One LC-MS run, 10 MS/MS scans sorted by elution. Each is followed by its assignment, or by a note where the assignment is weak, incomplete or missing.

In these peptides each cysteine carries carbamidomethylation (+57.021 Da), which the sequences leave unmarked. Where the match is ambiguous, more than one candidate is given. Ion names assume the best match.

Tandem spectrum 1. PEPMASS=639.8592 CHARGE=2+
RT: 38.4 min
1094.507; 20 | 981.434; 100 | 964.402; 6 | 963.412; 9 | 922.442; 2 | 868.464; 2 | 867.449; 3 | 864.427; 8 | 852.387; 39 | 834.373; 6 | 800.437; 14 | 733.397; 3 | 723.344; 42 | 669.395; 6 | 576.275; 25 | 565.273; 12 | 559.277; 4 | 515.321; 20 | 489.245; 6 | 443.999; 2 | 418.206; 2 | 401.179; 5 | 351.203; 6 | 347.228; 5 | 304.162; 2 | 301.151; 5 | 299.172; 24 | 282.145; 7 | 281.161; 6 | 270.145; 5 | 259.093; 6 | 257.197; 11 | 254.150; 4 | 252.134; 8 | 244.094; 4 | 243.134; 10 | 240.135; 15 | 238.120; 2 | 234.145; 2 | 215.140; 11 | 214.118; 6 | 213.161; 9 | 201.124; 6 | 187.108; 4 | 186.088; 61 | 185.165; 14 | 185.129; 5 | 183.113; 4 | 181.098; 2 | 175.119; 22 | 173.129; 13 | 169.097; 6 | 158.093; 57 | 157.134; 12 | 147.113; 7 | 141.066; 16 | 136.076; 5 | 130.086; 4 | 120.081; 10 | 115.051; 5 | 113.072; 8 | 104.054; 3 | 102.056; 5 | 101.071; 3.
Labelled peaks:
| m/z | ion |
|---|---|
| 101.071 | imm Q |
| 120.081 | imm F |
| 130.086 | y1-NH3 |
| 147.113 | y1 |
| 185.165 | a2 |
| 213.161 | b2 |
| 234.145 | y2 |
| 347.228 | y3 |
| 867.449 | y9 |
Sequence: LVAQGAGTSFISK
Probability correct: 30%
Precursor neutral mass: 1277.704 Da
Another precursor seems to contribute: NAIEEFSANER, 2+, precursor 640.30. Ions: y1 175.119, b2 186.088, b3 299.172, y2 304.162, y3 418.206, y4 489.245, y5 576.275, y6 723.344, y7 852.387, y8 981.434, y9 1094.507

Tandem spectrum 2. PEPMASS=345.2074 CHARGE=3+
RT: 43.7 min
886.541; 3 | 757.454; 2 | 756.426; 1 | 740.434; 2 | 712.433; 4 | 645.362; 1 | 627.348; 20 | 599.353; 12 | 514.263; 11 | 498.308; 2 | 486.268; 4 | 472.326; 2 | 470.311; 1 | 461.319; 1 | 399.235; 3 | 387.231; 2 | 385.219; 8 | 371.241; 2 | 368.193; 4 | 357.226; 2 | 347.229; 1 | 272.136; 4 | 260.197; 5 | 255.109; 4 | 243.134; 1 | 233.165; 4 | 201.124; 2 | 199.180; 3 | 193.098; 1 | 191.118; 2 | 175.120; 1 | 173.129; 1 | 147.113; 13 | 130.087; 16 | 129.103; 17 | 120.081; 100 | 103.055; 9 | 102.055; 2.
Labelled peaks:
| m/z | ion |
|---|---|
| 102.055 | imm E |
| 120.081 | imm F |
| 129.103 | y1-H2O |
| 130.087 | y1-NH3 |
| 147.113 | y1 |
| 233.165 | a2 |
| 243.134 | int. LE |
| 260.197 | y2 |
| 272.136 | int. DR |
| 385.219 | int. LDR |
| 387.231 | y6 2+ |
| 399.235 | int. RLE |
| 498.308 | int. LDRL |
| 514.263 | int. DRLE |
| 756.426 | y6-NH3 |
| 886.541 | y7 |
Sequence: FLDRLELK
Probability correct: 95%
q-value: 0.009
Precursor neutral mass: 1032.600 Da

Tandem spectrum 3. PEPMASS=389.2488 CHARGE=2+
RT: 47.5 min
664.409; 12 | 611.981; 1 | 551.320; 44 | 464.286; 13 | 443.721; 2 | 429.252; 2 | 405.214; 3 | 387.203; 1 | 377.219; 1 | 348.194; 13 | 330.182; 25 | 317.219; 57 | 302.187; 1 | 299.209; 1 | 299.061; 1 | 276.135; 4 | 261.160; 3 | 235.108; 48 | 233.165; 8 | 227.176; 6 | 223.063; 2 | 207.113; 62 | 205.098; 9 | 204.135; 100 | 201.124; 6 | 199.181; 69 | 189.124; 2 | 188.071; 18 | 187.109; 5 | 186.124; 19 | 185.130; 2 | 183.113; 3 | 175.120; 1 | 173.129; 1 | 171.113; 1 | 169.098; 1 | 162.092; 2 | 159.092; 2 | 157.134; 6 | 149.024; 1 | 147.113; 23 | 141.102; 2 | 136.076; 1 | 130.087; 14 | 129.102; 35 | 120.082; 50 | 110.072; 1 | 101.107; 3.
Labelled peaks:
| m/z | ion |
|---|---|
| 101.107 | imm K |
| 120.082 | imm F |
| 129.102 | y1-H2O |
| 130.087 | y1-NH3 |
| 147.113 | y1 |
| 171.113 | int. LG |
| 173.129 | int. IS-CO |
| 183.113 | int. IS-H2O |
| 186.124 | y2-H2O |
| 187.109 | y2-NH3 |
| 199.181 | a2 |
| 201.124 | int. IS |
| 204.135 | y2 |
| 207.113 | int. SF-CO |
| 227.176 | b2 |
| 233.165 | int. FL-CO |
| 235.108 | int. SF |
| 261.160 | int. FL |
| 299.209 | y3-H2O |
| 317.219 | y3 |
| 330.182 | int. ISF-H2O |
| 348.194 | int. ISF |
| 405.214 | int. SFLG |
| 464.286 | y4 |
| 551.320 | y5 |
| 664.409 | y6 |
Sequence: IISFLGK
Probability correct: 98%
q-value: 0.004
Precursor neutral mass: 776.483 Da

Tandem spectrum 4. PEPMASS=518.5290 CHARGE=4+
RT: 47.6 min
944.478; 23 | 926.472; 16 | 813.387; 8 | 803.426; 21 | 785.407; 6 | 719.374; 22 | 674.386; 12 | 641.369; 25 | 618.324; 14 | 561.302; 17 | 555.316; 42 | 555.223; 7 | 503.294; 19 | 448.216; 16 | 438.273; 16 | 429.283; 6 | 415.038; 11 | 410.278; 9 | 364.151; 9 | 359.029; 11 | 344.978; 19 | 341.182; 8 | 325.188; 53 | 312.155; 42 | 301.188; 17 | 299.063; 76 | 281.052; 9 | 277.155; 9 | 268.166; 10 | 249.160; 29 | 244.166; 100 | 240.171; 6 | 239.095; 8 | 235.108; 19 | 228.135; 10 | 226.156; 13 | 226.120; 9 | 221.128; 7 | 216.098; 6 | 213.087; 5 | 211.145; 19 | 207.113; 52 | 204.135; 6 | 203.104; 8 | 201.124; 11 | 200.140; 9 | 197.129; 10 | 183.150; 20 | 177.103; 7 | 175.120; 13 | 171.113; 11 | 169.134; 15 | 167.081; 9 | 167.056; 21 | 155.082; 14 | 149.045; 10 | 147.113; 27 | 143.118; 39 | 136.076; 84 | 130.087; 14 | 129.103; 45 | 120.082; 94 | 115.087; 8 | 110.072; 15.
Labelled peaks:
| m/z | ion |
|---|---|
| 110.072 | imm H |
| 120.082 | imm F |
| 129.103 | y1-H2O |
| 130.087 | y1-NH3 |
| 136.076 | imm Y |
| 147.113 | y1 |
| 226.156 | y2-H2O |
| 244.166 | y2 |
| 249.160 | a2 |
| 277.155 | b2 |
| 312.155 | int. PVD |
| 341.182 | y3-H2O |
| 555.316 | y5 |
Sequence: IYNTLGHKVEDFVPVDPK
Probability correct: 60%
Precursor neutral mass: 2070.087 Da
Another precursor seems to contribute: AVPLNLPQTDNTIR, 3+, precursor 517.96. Ions: b2 171.113, y1 175.120, b3 268.166, y4 503.294, y5 618.324, y8 944.478

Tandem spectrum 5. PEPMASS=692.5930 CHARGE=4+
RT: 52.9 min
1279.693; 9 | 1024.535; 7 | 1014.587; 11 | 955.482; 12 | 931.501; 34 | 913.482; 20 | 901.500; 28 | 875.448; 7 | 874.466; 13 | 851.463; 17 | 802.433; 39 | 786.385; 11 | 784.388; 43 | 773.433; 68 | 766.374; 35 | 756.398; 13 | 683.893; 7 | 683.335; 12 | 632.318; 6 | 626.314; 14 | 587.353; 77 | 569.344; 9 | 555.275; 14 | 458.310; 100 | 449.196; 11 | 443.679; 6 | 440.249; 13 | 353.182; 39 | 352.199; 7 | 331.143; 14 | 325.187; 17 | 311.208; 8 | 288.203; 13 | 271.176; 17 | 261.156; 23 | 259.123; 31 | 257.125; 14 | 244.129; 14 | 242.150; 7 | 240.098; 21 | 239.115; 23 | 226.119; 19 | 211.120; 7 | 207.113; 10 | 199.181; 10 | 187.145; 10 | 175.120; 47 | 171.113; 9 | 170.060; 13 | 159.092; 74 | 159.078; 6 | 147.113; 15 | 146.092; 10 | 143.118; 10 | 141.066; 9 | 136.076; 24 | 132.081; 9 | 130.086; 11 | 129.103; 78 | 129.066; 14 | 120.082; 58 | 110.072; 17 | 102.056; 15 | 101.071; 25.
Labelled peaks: none
Sequence: none found
Precursor neutral mass: 2766.343 Da

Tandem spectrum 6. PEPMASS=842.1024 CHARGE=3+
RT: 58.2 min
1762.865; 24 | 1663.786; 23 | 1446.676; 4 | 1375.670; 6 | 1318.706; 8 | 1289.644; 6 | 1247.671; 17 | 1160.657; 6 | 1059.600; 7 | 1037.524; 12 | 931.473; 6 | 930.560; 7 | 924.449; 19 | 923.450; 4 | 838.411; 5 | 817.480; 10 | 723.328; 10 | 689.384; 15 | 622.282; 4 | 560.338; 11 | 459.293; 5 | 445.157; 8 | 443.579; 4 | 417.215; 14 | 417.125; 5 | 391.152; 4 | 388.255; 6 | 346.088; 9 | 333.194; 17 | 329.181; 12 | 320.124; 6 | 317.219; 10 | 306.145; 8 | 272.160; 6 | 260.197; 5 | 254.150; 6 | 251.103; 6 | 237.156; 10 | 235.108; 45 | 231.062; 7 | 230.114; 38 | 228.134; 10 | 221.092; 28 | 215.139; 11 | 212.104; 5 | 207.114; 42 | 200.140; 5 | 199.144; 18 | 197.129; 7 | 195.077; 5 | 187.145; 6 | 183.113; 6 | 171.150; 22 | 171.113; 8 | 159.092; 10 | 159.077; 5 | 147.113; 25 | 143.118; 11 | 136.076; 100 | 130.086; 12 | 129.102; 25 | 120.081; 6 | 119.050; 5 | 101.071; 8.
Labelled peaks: none
Sequence: unassigned
Precursor neutral mass: 2523.285 Da
Part of the spectrum fits: YGLTQVVVDDDASTELKETAAGLK, 3+, precursor 841.77. Ions: y1 147.113, b2 221.092, y2 260.197, y3 317.219, y4 388.255, y5 459.293, y6 560.338, y7 689.384, y8 817.480, y9 930.560, y10 1059.600, y11 1160.657, y17 1762.865

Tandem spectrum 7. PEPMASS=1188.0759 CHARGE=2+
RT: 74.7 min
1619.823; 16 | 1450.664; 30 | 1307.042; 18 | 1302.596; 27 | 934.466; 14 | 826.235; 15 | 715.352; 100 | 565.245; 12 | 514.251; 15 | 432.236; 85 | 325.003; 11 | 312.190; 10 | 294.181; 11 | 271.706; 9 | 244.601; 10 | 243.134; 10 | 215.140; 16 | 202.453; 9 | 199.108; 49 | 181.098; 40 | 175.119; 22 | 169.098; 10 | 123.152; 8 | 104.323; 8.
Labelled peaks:
| m/z | ion |
|---|---|
| 169.098 | int. PA |
| 175.119 | y1 |
| 181.098 | int. PT-H2O |
| 199.108 | int. PT |
| 215.140 | a2 |
| 243.134 | b2 |
| 312.190 | a3 |
| 432.236 | y3 |
| 514.251 | int. PTISD |
| 715.352 | y6 |
| 1302.596 | y11 |
Sequence: IEPTISDGLFSEELEPADWAR
Probability correct: 90%
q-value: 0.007
Precursor neutral mass: 2374.137 Da

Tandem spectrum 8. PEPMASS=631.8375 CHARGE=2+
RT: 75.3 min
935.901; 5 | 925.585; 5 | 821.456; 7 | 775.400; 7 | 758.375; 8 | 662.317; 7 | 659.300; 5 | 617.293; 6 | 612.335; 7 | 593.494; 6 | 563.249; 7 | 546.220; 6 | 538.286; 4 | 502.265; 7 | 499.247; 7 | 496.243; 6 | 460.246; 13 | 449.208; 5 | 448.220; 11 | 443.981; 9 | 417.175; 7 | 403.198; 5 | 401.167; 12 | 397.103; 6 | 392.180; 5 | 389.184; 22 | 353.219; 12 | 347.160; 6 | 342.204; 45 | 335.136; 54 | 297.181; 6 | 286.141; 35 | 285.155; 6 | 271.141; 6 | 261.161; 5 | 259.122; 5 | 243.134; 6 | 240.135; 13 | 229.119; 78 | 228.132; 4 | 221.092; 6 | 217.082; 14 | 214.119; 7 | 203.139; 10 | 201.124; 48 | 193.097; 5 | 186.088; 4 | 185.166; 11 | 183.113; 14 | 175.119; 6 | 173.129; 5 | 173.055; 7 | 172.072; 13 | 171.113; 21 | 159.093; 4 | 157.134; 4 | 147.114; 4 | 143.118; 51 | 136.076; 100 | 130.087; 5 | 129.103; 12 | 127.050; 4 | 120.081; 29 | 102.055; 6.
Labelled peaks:
| m/z | ion |
|---|---|
| 136.076 | imm Y |
| 201.124 | a2 |
| 203.139 | y2 |
| 229.119 | b2 |
| 271.141 | int. VNG |
| 286.141 | int. IDG |
| 335.136 | int. NGY |
| 342.204 | b3 |
| 392.180 | int. YID |
| 448.220 | int. NGYI |
| 538.286 | b5-NH3 |
| 612.335 | b6 |
| 758.375 | b7-NH3 |
| 775.400 | b7 |
Sequence: IDLVNGYIDGLA
Probability correct: 70%
Precursor neutral mass: 1261.660 Da

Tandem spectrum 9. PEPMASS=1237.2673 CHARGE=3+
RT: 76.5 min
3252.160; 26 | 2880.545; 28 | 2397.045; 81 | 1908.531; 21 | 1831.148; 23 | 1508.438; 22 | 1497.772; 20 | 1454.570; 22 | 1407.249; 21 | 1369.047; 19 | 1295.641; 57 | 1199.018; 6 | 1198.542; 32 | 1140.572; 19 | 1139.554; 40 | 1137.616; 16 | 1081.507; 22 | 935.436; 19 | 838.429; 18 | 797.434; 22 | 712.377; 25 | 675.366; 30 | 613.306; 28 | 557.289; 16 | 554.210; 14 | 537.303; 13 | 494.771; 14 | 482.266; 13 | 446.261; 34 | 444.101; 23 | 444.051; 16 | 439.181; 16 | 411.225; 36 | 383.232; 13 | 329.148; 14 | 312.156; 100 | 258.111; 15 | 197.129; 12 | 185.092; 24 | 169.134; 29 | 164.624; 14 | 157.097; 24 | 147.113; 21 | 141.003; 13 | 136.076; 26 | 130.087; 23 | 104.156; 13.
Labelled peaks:
| m/z | ion |
|---|---|
| 130.087 | y1-NH3 |
| 136.076 | imm Y |
| 147.113 | y1 |
| 185.092 | b2-H2O |
| 312.156 | int. PVD |
| 329.148 | int. QEA |
| 411.225 | int. PVDV |
| 439.181 | int. PPDE |
| 446.261 | y4 |
| 557.289 | y5-NH3 |
| 675.366 | y6 |
| 797.434 | b8 |
| 838.429 | y7 |
| 935.436 | y8-H2O |
| 1139.554 | y10 |
| 1198.542 | y22 2+ |
| 1295.641 | y12 |
Sequence: TTLPVDVAMVTVSPPDENGMCSLGVSVDYTQEAVK
Probability correct: 60%
Precursor neutral mass: 3708.780 Da

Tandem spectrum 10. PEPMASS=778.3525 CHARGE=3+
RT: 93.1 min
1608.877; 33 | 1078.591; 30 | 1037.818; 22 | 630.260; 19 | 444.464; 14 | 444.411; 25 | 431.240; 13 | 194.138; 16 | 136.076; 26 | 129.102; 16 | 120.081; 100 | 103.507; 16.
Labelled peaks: none
Sequence: no confident match
Precursor neutral mass: 2332.036 Da

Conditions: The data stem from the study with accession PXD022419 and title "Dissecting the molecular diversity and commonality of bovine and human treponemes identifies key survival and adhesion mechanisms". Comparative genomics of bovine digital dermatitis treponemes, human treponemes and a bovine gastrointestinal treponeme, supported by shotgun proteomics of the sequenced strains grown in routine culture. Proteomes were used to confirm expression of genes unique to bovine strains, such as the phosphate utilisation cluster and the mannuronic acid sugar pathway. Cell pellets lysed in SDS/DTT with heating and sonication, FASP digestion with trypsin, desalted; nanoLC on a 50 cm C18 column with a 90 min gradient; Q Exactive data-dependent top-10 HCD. The peptides result from digestion with trypsin. Instrument used: Q Exactive.